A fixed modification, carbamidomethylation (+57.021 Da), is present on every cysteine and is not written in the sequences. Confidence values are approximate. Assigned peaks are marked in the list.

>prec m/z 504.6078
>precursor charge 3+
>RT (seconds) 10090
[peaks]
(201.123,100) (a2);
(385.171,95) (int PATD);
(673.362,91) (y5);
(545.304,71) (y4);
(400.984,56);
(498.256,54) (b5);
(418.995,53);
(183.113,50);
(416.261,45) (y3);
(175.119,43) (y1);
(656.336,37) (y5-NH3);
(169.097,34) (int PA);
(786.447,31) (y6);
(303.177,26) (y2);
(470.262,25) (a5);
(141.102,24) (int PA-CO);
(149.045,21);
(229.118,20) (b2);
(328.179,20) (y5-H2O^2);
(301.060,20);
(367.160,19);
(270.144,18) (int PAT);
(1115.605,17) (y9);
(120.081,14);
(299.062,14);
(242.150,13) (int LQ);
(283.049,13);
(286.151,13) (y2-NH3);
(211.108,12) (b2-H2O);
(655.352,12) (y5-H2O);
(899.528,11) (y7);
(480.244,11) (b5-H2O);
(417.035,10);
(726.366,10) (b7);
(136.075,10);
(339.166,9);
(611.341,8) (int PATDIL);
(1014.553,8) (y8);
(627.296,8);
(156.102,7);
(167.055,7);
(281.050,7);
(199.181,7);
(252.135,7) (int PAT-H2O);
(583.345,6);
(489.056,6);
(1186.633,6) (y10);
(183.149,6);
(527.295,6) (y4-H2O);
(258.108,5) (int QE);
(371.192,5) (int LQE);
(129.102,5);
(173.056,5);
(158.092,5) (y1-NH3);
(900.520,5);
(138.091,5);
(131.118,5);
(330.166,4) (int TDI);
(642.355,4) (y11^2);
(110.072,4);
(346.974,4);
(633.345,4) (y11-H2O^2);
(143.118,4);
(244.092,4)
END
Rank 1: EVPATDILQELQR
P(correct): 0.99
PTMs: none; Formula: C65H110N18O23; Share of listed intensity explained: 70%; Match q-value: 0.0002; Precursor neutral mass: 1510.802 Da; Residues the ladder does not order: E1-V2

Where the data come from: The origin of the sample is Phormidium sp. OSCR. Recorded for this sample: material: cell pellet; treatment: 13C-bicarbonate (2% 13C); setting: stirred photobioreactor, 16:8 h light:dark. For digestion, trypsin was used. Precursors were fragmented using HCD; instrument: Q Exactive.